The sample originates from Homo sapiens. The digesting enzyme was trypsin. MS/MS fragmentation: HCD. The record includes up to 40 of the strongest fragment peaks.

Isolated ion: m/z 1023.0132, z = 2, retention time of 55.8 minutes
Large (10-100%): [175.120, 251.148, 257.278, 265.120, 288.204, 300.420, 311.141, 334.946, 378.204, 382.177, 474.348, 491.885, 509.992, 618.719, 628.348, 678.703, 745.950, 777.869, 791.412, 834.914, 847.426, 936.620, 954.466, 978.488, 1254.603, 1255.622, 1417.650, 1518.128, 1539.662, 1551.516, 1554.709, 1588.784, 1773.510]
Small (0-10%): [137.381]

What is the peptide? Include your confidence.
TYIIHYYLMDDTVEIR
Posterior probability: 99%
Runners-up: nothing close

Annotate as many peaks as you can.
y10	1254.603
y12^2	777.869
b5	628.348
b6	791.412
b3	378.204
b2	265.120
y7	847.426
b7	954.466
y2	288.204
y1	175.120